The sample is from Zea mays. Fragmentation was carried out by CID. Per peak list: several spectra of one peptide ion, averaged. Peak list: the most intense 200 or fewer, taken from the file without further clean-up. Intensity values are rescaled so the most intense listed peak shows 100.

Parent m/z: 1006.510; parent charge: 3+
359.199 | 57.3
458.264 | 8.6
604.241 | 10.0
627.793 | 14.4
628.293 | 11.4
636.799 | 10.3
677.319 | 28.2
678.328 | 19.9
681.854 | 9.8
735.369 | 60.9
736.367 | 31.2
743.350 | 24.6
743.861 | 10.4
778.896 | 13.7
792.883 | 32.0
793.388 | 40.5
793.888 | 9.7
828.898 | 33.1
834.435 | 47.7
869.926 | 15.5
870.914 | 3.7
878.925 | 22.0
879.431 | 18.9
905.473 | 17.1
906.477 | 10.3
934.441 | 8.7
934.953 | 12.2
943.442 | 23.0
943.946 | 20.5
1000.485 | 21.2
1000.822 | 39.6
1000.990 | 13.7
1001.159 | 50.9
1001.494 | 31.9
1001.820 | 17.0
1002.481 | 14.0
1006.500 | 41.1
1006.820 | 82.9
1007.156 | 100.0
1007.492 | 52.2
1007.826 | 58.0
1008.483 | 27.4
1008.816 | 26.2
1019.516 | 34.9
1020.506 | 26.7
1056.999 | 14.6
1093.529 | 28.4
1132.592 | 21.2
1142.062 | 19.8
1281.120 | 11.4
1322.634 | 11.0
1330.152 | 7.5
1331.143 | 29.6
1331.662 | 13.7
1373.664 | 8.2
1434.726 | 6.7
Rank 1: YMTHAPLGSLNSVGGVATEINAVNYVSPR
Conf.: 99%
PTMs: none | Chemical formula: C132H209N37O42S | Matched intensity: 80% | Backbone bonds with an ion: 14 of 28 | Protein match: Photosystem II CP43 reaction center protein (psbC, P48187) | Position in protein: 395-423 | Stretches of unproven order: Y1-A5, P6-S12, V13-G15, N24-Y25, P28-R29
Annotation:
ion	m/z
p 3+ iso2	1007.156
p 3+ iso1	1006.820
y6	735.369
y3	359.199
p 3+ iso3	1007.492
p-H2O 3+ iso2	1001.159
y7	834.435
p 3+	1006.500
b16 2+ iso1	793.388
p-H2O 3+ iso1	1000.822
y9	1019.516
b16 2+	792.883
p-H2O 3+ iso3	1001.494
y6 iso1	736.367
y22-H2O 2+	1093.529
b13-H2O 2+	677.319
y9 iso1	1020.506
b15 2+	743.350
b19 2+	943.442
b18 2+	878.925
p-H2O 3+	1000.485
y10	1132.592
b19 2+ iso1	943.946
b23 2+	1142.062
b18 2+ iso1	879.431
y8	905.473
b18-H2O 2+	869.926
b21 2+	1056.999
b12-H2O 2+	627.793
y9-NH3	1002.481
b19-H2O 2+ iso1	934.953
b12-H2O 2+ iso1	628.293
b15 2+ iso1	743.861
b12 2+	636.799
y8 iso1	906.477
b5	604.241
y12 2+	681.854
b16 2+ iso2	793.888
b19-H2O 2+	934.441
y4	458.264
b27 2+	1373.664
b26 2+	1330.152